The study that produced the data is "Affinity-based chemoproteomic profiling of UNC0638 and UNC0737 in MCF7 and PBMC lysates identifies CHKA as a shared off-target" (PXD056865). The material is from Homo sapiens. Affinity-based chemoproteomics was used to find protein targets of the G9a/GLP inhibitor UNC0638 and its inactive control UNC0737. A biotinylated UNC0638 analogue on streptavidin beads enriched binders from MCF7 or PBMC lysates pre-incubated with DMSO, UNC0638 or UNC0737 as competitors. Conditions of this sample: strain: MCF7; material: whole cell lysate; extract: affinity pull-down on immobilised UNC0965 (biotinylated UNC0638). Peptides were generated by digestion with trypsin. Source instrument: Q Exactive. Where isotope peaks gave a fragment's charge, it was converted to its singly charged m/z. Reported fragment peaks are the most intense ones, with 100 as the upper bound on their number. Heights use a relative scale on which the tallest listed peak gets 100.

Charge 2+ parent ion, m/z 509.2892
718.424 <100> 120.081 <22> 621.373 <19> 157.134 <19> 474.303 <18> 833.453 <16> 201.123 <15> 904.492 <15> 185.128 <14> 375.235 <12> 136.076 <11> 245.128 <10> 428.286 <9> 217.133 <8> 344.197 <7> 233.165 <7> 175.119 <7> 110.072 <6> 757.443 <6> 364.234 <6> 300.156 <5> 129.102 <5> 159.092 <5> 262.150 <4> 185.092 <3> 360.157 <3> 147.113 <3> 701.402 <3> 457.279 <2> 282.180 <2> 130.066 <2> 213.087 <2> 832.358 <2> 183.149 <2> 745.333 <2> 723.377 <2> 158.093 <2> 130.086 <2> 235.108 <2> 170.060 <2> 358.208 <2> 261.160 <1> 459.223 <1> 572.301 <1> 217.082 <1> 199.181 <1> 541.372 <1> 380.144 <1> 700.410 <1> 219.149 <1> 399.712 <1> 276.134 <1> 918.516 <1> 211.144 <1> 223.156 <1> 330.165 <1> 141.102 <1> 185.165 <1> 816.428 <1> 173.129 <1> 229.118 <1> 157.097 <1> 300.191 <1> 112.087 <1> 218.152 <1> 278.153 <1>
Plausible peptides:
- IADPFVLSR (99%)
Formula: C47H76N12O13
Calculated mass: 1016.5655 Da
Error: -1.6 ppm
Intensity explained: 75%
Backbone bonds with an ion: 8 of 8
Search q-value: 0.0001
Annotation: 718.424 = y6; 120.081 = imm F; 621.373 = y5; 157.134 = a2; 474.303 = y4; 833.453 = y7; 201.123 = int(LS); 904.492 = y8; 185.128 = b2; 375.235 = y3; 245.128 = y2-NH3; 344.197 = int(PFV); 175.119 = y1; 300.156 = b3; 262.150 = y2; 185.092 = int(DP-CO); 360.157 = int(DPF); 701.402 = y6-NH3; 457.279 = y4-NH3; 282.180 = int(VLS-H2O); 213.087 = int(DP); 158.093 = y1-NH3; 358.208 = y3-NH3; 459.223 = int(DPFV); 700.410 = y6-H2O; 816.428 = y7-NH3; 173.129 = int(LS-CO); 300.191 = int(VLS); 112.087 = imm R-NH3